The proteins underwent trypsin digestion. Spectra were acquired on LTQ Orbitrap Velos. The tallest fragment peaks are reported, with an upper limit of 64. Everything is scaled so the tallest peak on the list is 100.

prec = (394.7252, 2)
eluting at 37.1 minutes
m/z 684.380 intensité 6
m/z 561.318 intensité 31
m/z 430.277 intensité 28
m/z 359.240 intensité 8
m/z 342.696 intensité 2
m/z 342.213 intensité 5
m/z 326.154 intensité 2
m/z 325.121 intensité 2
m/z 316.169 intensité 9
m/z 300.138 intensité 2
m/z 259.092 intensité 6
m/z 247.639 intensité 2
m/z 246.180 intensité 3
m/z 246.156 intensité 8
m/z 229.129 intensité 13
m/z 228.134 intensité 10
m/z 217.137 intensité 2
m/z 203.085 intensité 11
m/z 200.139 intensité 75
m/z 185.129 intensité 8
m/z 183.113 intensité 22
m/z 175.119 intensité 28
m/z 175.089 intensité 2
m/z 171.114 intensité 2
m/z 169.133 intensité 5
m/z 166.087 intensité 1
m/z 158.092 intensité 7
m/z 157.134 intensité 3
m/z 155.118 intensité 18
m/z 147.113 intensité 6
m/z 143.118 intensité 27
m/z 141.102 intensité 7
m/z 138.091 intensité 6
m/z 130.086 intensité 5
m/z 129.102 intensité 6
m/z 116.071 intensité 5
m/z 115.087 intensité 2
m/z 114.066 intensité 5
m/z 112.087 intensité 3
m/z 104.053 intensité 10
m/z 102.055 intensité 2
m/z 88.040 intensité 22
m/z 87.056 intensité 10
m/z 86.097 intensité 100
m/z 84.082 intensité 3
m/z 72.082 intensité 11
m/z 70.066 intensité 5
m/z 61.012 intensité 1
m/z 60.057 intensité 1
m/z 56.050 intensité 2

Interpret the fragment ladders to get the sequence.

The precursor at m/z 394.7252 with charge 2+ has a neutral mass of 787.436 Da.

y-ion ladder, read starting at the C-terminus, from H2O plus a proton (19.018):
y1 175.119: +156.101 = R
y2 246.156: +71.037 = A
y3 359.240: +113.084 = L/I
y4 430.277: +71.037 = A
y5 561.318: +131.041 = M
Final y -> MH+: 227.13 = a gap that may be A + R, or L/I + N, or Q + V (this step gives no order)

The steps fix {227.13}MALAR, where a mass stands for residues that they leave open. Mass does not tell L from I, so L stands for either.

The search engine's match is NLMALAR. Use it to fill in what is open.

227.13: NL, 227.127 by calculation
Total: 787.437 Da calculated, 787.436 Da from the precursor.

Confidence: 0.99
Ion assignments:
- 86.10: immonium L/I
- 200.14: a2
- 561.32: y5
- 175.12: y1
- 430.28: y4
- 229.13: y2-NH3
- 203.09: internal-MA
- 87.06: a1
- 104.05: immonium M
- 228.13: b2
- 316.17: internal-LMA
- 185.13: internal-AL
- 359.24: y3
- 246.16: y2
- 158.09: y1-NH3
- 342.21: y3-NH3
- 157.13: internal-AL-CO
- 112.09: immonium R-NH3
- 175.09: internal-MA-CO